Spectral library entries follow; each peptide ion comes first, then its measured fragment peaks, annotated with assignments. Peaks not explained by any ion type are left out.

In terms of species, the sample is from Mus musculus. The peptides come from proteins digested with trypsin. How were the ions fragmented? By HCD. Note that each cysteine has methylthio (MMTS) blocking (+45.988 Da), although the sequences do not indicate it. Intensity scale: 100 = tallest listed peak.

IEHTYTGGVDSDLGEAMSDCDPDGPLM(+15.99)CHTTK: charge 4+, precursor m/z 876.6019
187.0714[31.2%] GE internal; 201.1233[16.7%] DL-28 internal; 203.0663[25.0%] DS internal; 213.0869[12.9%] DP internal; 229.1183[11.7%] DL internal; 258.1085[39.0%] GEA internal; 300.0827[27.5%] DSD-18 internal; 300.1550[12.6%] LGE internal; 318.0922[22.7%] DSD internal; 349.2081[21.2%] y(3)
380.1934[14.3%] b(3); 467.0883[28.0%] SDCD internal; 481.2392[18.7%] b(4); 486.2676[12.5%] y(4); 537.2493[19.4%] b(10)^2; 599.2714[19.0%] y(11)-64^2; 631.2716[57.6%] y(11)^2; 635.2636[21.4%] y(5); 638.2771[23.1%] b(12)^2; 644.3014[19.4%] b(5)
727.3418[13.3%] b(6)-18; 745.3511[22.2%] b(6); 802.3755[16.2%] b(7); 841.3879[14.9%] b(8)-18; 859.3920[65.2%] b(8); 864.3127[18.4%] y(15)^2; 864.8115[31.3%] y(15)^2 M+1; 929.8314[15.6%] y(16)^2; 930.3401[21.5%] y(16)^2 M+1; 940.4590[15.0%] b(9)-18
958.4623[45.7%] b(9); 965.3491[13.6%] y(17)^2; 965.8540[19.8%] y(17)^2 M+1; 985.4565[32.6%] y(9)-64; 992.4322[20.1%] y(8); 1049.4604[59.8%] y(9); 1058.3848[18.4%] y(19)^2; 1058.8826[34.7%] y(19)^2 M+1; 1073.4929[19.1%] b(10); 1164.4779[12.0%] y(10)
1197.5356[44.3%] y(11)-64; 1243.5244[18.8%] y(11)-18; 1257.5422[13.5%] b(12)-18; 1258.5361[16.0%] b(12)-18 M+1; 1261.5350[100.0%] y(11); 1275.5477[88.6%] b(12)
Confidence in the match: 99%

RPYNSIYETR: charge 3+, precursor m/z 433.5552
70.0658[24.3%] imm P; 74.0607[10.4%] imm T; 84.0449[12.1%] imm E-18; 86.0970[100.0%] imm L/I; 87.0559[6.2%] imm N; 102.0553[5.6%] imm E; 112.0872[3.8%] imm R-17; 136.0757[41.0%] imm Y; 158.0926[4.3%] y(1)-17; 175.1190[20.3%] y(1)
254.1613[11.9%] b(2); 259.1403[6.4%] y(2)-17; 265.1187[4.3%] YE-28 internal; 276.1667[36.5%] y(2); 284.6393[5.3%] y(4)^2; 293.1133[3.8%] YE internal; 300.6475[4.8%] b(5)-18^2; 309.6532[4.5%] b(5)^2; 405.2092[16.7%] y(3); 417.2222[7.0%] b(3)
531.2675[12.8%] b(4); 568.2733[54.1%] y(4); 590.3023[10.7%] a(5); 600.2890[11.1%] b(5)-18; 618.3005[22.5%] b(5)
Confidence in the match: 99%

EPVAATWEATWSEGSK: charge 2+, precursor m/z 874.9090
147.1126[6.7%] y(1); 159.0916[13.1%] imm W; 169.1333[9.3%] PV-28 internal; 171.1126[8.6%] VA internal; 173.0918[6.8%] AT internal; 197.1284[10.7%] PV internal; 199.1076[16.5%] a(2); 209.0922[16.2%] b(2)-18; 226.1184[7.8%] AAT-18 internal; 227.1026[16.9%] b(2)
234.1445[6.8%] y(2); 242.1498[8.4%] VAA internal; 244.1286[6.1%] AAT internal; 260.1393[7.0%] TW-28 internal; 268.1650[9.8%] PVA internal; 288.1336[11.2%] TW internal; 291.1665[24.2%] y(3); 308.1605[43.1%] b(3)-18; 339.2025[8.5%] PVAA internal; 379.1974[96.2%] b(4)-18
397.2077[13.5%] b(4); 420.2082[15.7%] y(4); 440.2492[6.3%] a(5); 450.2350[32.6%] b(5)-18; 468.2455[13.0%] b(5); 488.2146[6.0%] ATWE internal; 507.2405[52.2%] y(5); 551.2819[25.9%] b(6)-18; 693.3199[41.7%] y(6); 794.3664[38.9%] y(7)
847.3926[6.1%] y(8)-18; 865.4040[73.6%] y(8); 976.4350[14.7%] y(9)-18; 994.4464[75.6%] y(9); 1162.5122[6.2%] y(10)-18; 1180.5259[87.5%] y(10); 1263.5558[12.9%] y(11)-18; 1281.5725[100.0%] y(11); 1334.5953[12.0%] y(12)-18; 1352.6089[61.0%] y(12)
1405.6357[8.3%] y(13)-18; 1423.6476[49.6%] y(13); 1522.7252[11.0%] y(14)
Confidence in the match: 99%

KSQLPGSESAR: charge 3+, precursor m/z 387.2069
155.0816[7.7%] PG internal; 158.0926[11.5%] y(1)-17; 175.1190[55.5%] y(1); 189.0870[6.1%] SE-28 internal; 199.0714[6.5%] SE-18 internal; 216.0978[23.4%] SQ internal; 216.1342[6.7%] b(2); 217.0818[6.1%] SE internal; 224.1031[5.5%] PGS-18 internal; 242.1135[6.2%] PGS internal
242.1500[7.5%] QL internal; 246.1562[11.7%] y(2); 316.1614[6.2%] y(3)-17; 326.1820[7.8%] b(3)-18; 327.1664[9.0%] b(3)-17; 329.1797[16.3%] SQL internal; 333.1881[72.7%] y(3); 343.1668[29.9%] y(7)-18^2; 344.1927[31.9%] b(3); 352.1722[34.7%] y(7)^2
429.2820[16.5%] a(4); 439.2663[12.3%] b(4)-18; 440.2480[11.2%] b(4)-17; 444.2202[14.0%] y(4)-18; 457.2769[62.0%] b(4); 462.2307[38.9%] y(4); 549.2629[42.2%] y(5); 588.2737[34.7%] y(6)-18; 606.2842[100.0%] y(6); 611.3506[12.4%] b(6)
685.3263[27.5%] y(7)-18; 703.3369[38.5%] y(7)
Confidence in the match: 99%